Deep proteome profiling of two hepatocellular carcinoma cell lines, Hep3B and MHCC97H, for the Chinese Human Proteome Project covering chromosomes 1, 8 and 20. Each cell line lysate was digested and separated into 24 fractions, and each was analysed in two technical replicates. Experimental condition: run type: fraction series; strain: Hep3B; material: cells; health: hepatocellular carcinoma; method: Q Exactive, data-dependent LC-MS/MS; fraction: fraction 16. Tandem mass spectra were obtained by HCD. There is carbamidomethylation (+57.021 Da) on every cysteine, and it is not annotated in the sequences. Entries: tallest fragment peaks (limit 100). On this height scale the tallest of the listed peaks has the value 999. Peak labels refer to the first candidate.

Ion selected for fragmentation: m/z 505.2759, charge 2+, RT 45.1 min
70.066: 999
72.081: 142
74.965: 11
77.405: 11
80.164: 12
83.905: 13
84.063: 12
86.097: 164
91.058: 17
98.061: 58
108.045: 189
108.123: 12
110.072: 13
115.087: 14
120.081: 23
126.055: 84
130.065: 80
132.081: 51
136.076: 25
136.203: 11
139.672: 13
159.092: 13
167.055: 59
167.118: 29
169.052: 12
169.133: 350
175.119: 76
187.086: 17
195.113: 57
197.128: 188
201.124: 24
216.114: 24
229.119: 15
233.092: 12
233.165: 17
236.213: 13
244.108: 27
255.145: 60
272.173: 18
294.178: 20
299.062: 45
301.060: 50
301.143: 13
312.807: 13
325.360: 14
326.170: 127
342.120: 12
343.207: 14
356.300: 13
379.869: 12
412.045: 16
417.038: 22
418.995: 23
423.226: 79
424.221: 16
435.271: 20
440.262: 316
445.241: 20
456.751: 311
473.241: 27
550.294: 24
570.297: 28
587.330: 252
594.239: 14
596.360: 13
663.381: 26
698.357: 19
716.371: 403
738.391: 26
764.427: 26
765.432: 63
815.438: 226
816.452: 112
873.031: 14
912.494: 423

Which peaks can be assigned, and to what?
175.119 [y1 +R] | 272.173 [y2 +P] | 343.207 [y3 +A] | 440.262 [y4 +P] | 587.330 [y5 +F] | 716.371 [y6 +E] | 815.438 [y7 +V] | 912.494 [y8 +P] | 456.751 [y8++] | 195.113 [b2 +PP] | 294.178 [b3 +V] | 423.226 [b4 +E] | 570.297 [b5 +F] | 738.391 [b7 +PA] | 255.145 [y2-NH3] | 698.357 [y6-H2O] | 167.118 [a2] | 169.133 [int(PV-CO)] | 197.128 [int(PV)] | 201.124 [int(VE-CO)] | 229.119 [int(VE)] | 326.170 [int(PVE)] | 473.241 [int(PVEF)] | 70.066 [imm. P] | 72.081 [imm. V] | 120.081 [imm. F]

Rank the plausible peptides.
{"PPVEFPAPR": "99%"}

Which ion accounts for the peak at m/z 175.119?
For m/z 175.119, the assignment is y1: the last residue (R), charge 1+.